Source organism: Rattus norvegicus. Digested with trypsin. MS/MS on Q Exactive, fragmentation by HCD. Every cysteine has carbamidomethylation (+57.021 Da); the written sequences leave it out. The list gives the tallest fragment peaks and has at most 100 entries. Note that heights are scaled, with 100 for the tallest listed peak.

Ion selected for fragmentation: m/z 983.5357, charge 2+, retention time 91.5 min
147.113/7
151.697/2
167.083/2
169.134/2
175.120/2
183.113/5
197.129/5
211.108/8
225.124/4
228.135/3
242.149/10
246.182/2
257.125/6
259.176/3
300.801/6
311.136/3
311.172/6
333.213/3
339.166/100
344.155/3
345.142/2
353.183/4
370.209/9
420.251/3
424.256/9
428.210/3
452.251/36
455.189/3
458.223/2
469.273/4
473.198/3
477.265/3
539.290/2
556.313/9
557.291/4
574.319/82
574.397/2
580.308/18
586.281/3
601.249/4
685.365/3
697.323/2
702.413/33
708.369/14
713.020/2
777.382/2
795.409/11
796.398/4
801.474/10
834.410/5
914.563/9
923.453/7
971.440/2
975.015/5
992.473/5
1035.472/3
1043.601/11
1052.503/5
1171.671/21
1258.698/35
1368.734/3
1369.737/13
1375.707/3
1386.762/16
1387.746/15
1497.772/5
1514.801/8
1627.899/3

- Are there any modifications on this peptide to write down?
  Yes, this peptide carries cyclisation to pyroglutamate on the N-terminus.

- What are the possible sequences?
  [Gln->pyro-Glu]-QVQLQQSGAELVKPGSSVK
Certainty: 99%

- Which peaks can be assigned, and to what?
  147.113 (y1) | 183.113 (a2) | 211.108 (b2) | 228.135 (int. VQ) | 242.149 (int. QL) | 246.182 (y2) | 257.125 (int. QQ) | 311.172 (a3) | 333.213 (y3) | 339.166 (b3) | 344.155 (int. QQS) | 345.142 (int. SGAE) | 370.209 (int. QLQ) | 420.251 (y4) | 424.256 (a4) | 428.210 (int. PGSSV) | 452.251 (b4) | 469.273 (int. VQLQ) | 477.265 (y5) | 556.313 (y6-H2O) | 557.291 (y6-NH3) | 574.319 (y6) | 580.308 (b5) | 685.365 (y14-NH3^2) | 702.413 (y7) | 708.369 (b6) | 777.382 (b7-H2O) | 795.409 (b7) | 801.474 (y8) | 834.410 (b8-H2O) | 914.563 (y9) | 923.453 (b9) | 975.015 (p-NH3^2) | 1035.472 (b10-NH3) | 1043.601 (y10) | 1052.503 (b10) | 1171.671 (y12) | 1258.698 (y13) | 1368.734 (y14-H2O) | 1369.737 (y14-NH3) | 1375.707 (b13-NH3) | 1386.762 (y14) | 1497.772 (y15-NH3) | 1514.801 (y15) | 1627.899 (y16)

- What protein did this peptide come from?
  Ig-like domain-containing protein (A0ABK0LXB7), residues 1 to 19 (other genes whose proteins hold it: 5).